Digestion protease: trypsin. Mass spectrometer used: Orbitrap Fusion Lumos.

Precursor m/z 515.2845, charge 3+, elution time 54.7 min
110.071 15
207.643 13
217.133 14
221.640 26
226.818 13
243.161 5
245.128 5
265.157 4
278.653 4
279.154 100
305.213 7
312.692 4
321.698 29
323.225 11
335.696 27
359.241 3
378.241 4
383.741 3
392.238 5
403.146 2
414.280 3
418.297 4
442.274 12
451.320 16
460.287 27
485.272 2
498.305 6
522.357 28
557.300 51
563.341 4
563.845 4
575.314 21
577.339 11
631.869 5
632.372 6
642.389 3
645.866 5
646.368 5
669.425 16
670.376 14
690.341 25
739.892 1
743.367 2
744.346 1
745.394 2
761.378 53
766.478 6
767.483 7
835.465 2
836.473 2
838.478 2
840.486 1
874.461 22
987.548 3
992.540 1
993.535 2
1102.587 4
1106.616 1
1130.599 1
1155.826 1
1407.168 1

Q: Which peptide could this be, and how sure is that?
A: [+304.2071]-HDLLADDTALR, almost certain

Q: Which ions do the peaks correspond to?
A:
- Imm-H, 110.071
- b1^2, 221.640
- b2^2, 279.154
- cleaved tag, 305.213
- b3^2, 335.696
- y3, 359.241
- b4^2, 392.238
- internal-ADDT, 403.146
- a1, 414.280
- b1, 442.274
- y4, 460.287
- b6^2, 485.272
- b2, 557.300
- y5, 575.314
- a3, 642.389
- y6, 690.341
- y7-H2O, 743.367
- y7-NH3, 744.346
- y7, 761.378
- y8, 874.461
- y9, 987.548